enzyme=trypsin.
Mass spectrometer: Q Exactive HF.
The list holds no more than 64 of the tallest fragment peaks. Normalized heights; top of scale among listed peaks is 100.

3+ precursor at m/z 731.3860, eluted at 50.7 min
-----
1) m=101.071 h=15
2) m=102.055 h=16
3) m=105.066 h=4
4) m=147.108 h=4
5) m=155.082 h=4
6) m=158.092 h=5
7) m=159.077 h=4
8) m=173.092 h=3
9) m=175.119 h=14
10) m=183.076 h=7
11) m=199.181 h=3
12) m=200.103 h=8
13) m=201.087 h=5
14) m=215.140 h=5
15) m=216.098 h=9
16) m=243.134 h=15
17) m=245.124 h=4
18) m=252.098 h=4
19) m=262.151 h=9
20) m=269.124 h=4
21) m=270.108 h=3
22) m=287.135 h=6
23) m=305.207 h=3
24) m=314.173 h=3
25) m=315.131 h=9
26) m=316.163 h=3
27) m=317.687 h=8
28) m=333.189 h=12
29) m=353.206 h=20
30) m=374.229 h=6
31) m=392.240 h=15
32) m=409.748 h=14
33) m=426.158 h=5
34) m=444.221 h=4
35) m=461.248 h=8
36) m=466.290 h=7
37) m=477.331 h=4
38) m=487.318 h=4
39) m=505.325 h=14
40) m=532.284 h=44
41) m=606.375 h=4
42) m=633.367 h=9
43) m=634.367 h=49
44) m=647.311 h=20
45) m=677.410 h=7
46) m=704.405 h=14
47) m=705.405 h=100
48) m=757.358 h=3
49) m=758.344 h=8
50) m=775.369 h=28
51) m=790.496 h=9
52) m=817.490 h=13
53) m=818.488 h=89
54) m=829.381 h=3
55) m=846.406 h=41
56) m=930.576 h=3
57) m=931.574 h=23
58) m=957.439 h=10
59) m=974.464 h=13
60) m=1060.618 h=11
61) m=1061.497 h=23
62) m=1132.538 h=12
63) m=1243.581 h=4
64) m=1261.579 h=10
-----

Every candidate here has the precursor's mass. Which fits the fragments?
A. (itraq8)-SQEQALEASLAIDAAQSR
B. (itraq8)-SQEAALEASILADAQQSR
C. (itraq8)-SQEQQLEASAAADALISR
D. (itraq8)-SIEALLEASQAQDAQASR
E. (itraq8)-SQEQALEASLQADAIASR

The peptide is (itraq8)-SIEALLEASQAQDAQASR (D). Count the b and y ions that match: 6 for A, 4 for B, 3 for C, 19 for D and 4 for E.

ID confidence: 99%
Fragment assignments: 101.071: imm. Q | 102.055: imm. E | 158.092: y1-NH3 | 159.077: internal-AS | 173.092: internal-EA-CO | 175.119: y1 | 183.076: internal-EA-H2O | 200.103: internal-QA | 201.087: internal-EA | 215.140: internal-IE-CO | 216.098: internal-SQ | 243.134: internal-IE | 245.124: y2-NH3 | 262.151: y2 | 269.124: internal-ASQ-H2O | 287.135: internal-ASQ | 314.173: internal-IEA | 315.131: internal-AQD | 316.163: y3-NH3 | 333.189: y3 | 392.240: b1 | 444.221: y4-NH3 | 461.248: y4 | 477.331: a2 | 487.318: b2-H2O | 505.325: b2 | 532.284: y5 | 606.375: a3 | 634.367: b3 | 647.311: y6 | 677.410: a4 | 705.405: b4 | 757.358: y7-H2O | 758.344: y7-NH3 | 775.369: y7 | 790.496: a5 | 818.488: b5 | 829.381: y8-NH3 | 846.406: y8 | 931.574: b6 | 957.439: y9-NH3 | 974.464: y9 | 1060.618: b7 | 1061.497: y10 | 1132.538: y11 | 1243.581: y12-H2O | 1261.579: y12